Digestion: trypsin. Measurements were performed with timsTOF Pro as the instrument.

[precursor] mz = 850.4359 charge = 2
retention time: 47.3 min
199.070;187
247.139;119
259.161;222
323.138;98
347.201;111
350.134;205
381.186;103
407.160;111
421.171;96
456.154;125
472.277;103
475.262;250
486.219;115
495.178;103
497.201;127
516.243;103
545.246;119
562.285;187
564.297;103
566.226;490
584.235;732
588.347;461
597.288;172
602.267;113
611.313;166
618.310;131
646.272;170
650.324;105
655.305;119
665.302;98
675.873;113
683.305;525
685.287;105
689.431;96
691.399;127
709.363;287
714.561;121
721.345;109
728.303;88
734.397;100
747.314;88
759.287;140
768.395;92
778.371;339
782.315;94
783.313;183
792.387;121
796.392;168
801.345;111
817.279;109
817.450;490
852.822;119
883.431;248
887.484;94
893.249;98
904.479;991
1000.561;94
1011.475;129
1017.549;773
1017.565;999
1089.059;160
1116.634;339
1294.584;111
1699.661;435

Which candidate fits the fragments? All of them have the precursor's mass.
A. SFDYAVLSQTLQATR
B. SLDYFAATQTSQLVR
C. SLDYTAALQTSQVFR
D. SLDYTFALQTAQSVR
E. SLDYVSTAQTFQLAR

A fits best.

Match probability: 99%
Annotated peaks: y3 = 347.201, y4 = 475.262, y5 = 588.347, y7 = 817.450, y8 = 904.479, y9 = 1017.565, y10 = 1116.634, y12++ = 675.873, b3 = 350.134, b5 = 584.235, b6 = 683.305, b7 = 796.392, b8 = 883.431, b9 = 1011.475, b5-H2O = 566.226, b6-H2O = 665.302, b7-H2O = 778.371, a6 = 655.305, a7 = 768.395, FDYA internal = 497.201